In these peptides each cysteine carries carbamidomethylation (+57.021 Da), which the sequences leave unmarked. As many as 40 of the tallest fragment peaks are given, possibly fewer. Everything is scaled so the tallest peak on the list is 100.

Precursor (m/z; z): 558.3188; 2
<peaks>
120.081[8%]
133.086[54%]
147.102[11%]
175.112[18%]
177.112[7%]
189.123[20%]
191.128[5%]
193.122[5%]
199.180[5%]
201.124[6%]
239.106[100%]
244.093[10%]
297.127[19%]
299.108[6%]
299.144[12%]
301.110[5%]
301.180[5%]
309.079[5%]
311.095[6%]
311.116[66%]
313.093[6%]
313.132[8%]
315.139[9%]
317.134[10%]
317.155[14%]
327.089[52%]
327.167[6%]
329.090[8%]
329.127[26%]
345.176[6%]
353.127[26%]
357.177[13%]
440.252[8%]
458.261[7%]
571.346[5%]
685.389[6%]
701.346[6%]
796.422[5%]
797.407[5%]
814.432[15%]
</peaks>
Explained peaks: 189.123 y2, 814.432 b8, 440.252 b5-H2O, 458.261 b5, 201.124 b2, 345.176 b4, 327.167 b4-H2O, 685.389 b7, 796.422 b8-H2O, 571.346 b6, 797.407 b8-NH3
Proposed sequence: ISGSILNELIG
Match confidence: 0.90
Alternatives: nothing close
Calculated mass: 1114.6234 Da; Mass error: -0.3 ppm; Intensity explained: 14%; Source protein: Cullin-associated NEDD8-dissociated protein 1 (CAND1, Q86VP6); Protein positions: 730-740; Organism: Homo sapiens; Order not shown by the fragments: I1-S2, G3-S4, I10-G11

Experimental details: Sample from Homo sapiens. The sample: strain: SMS-CTR; material: rhabdomyosarcoma cell line; genotype: HRAS Q61K mutant; extract: multiplexed kinase inhibitor bead enrichment. Peptides were produced with trypsin as the protease. Instrument and fragmentation method: Q Exactive HF, HCD.